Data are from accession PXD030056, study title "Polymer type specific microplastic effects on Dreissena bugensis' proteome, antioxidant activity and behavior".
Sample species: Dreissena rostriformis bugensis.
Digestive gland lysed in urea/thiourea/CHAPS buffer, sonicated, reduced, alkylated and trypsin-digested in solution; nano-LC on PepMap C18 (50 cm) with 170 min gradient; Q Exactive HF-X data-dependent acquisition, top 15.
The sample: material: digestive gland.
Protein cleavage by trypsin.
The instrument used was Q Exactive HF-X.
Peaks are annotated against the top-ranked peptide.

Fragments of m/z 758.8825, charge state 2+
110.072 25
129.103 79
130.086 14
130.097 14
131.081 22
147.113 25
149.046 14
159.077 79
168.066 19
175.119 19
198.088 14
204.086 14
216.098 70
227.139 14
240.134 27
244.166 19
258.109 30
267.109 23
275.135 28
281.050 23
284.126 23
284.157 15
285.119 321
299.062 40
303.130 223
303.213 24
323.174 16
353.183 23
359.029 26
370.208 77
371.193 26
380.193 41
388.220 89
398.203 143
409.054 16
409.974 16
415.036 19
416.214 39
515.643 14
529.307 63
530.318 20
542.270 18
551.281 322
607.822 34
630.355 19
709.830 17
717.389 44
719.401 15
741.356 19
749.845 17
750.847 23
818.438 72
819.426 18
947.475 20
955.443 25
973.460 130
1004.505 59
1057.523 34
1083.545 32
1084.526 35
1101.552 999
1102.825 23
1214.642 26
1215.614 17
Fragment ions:
- y(1), 147.113
- y(2), 303.213
- y(4), 529.307
- y(5), 630.355
- y(6), 717.389
- y(8), 947.475
- y(9), 1004.505
- y(10), 1101.552
- y(10)++, 551.281
- y(11), 1214.642
- y(11)++, 607.822
- b(2), 159.077
- b(3), 216.098
- b(4), 303.130
- b(5), 416.214
- y(1)-H2O, 129.103
- y(1)-NH3, 130.086
- y(10)-H2O, 1083.545
- y(10)-NH3, 1084.526
- y(10)-H2O++, 542.270
- b(3)-H2O, 198.088
- b(4)-H2O, 285.119
- b(5)-H2O, 398.203
- a(2), 131.081
- a(4), 275.135
- a(5), 388.220
Peptide call: SAGSIPGE[Methyl]SSTPERK
Confidence: 0.35
Competing matches: anything else (0.65)
Precursor neutral mass: 1515.750 Da